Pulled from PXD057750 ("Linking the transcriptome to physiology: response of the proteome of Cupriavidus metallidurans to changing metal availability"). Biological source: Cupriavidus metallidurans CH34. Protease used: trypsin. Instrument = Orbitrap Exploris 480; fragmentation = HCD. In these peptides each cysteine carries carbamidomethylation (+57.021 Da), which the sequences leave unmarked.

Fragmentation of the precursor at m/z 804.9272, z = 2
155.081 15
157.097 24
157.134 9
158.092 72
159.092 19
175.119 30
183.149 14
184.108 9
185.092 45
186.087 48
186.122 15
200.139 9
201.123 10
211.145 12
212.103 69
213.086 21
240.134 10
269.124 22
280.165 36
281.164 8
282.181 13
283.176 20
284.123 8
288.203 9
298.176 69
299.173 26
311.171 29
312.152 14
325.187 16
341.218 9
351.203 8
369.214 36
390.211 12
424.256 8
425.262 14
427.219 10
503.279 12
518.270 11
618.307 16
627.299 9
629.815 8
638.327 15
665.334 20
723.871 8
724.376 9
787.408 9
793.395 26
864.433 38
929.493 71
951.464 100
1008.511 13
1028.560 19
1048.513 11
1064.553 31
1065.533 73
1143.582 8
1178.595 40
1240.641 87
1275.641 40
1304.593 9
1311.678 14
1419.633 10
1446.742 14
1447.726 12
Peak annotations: y5 (503.279), y6 (618.307), y9 (929.493), y10 (1028.560), y11 (1143.582), y12 (1240.641), y13 (1311.678), b2 (185.092), b3 (298.176), b4 (369.214), b3-H2O (280.165), b4-H2O (351.203), a2 (157.097), a4 (341.218), internal PLA (282.181), internal APD (284.123), internal PTID (427.219), internal PTIDEA (627.299)
Putative peptide: SPLAPDVPTIDEAGVK [99%]
Modified residues: none | Molecular formula: C71H117N17O25 | Share of listed intensity explained: 32% | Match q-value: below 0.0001 | Protein match: Extra-cytoplasmic solute receptor (bug, Q1LAT5) | Protein's organism: Cupriavidus metallidurans | Neutral mass: 1607.840 Da | Residues whose order the peaks leave open: S1-P2, P8-I10, E12-K16
Probable second peptide in the scan: ADFPNLSAQFQSGAR (2+, m/z 804.89): y1 (175.119), y4 (390.211), y5 (518.270), y6 (665.334), y7 (793.395), y8 (864.433), y9 (951.464), y10 (1064.553), y11 (1178.595), y12 (1275.641)